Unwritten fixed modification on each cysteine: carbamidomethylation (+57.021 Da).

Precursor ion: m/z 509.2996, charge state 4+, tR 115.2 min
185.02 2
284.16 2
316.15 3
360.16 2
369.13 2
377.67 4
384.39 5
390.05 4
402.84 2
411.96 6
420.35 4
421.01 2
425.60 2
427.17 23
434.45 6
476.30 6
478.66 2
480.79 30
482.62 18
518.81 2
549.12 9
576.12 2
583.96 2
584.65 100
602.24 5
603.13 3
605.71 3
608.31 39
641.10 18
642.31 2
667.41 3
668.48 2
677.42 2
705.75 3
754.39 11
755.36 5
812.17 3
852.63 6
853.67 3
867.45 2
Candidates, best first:
1) DPAKVNELWEPILRKLL (confidence 99%)
Modified residues: none; Calculated mass: 2033.1673 Da; Precursor mass error: +1.0 ppm; Intensity explained: 70%; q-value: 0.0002; From protein: Importin subunit beta-3 (sal3, O74476); Protein positions: 744-760; Taxon: Schizosaccharomyces pombe; Neutral mass: 2033.169 Da
Assigned peaks: {"a2": 185.02, "b7(2+)": 377.67, "b4": 411.96, "y7(2+)": 427.17, "b8(2+)": 434.45, "y8-H2O(2+) or y8-NH3(2+)": 482.62, "y9(2+) or y14(3+)": 584.65, "y15(3+) or b6-NH3": 608.31, "y10(2+)": 641.10, "b7": 754.39, "y13(2+)": 812.17, "y7": 852.63, "y7 iso1": 853.67, "b8": 867.45}

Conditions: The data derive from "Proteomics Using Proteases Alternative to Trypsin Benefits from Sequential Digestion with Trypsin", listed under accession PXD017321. The biological source of the sample is Schizosaccharomyces pombe OY26. Conditions of this sample: strain: oy26; material: whole cell lysate; extract: in-gel digest with AspN. Proteins were subjected to digestion with Asp-N. Acquisition details: instrument LTQ Orbitrap Elite, fragmentation CID. MS2 resolution: low (0.5 m/z tolerance).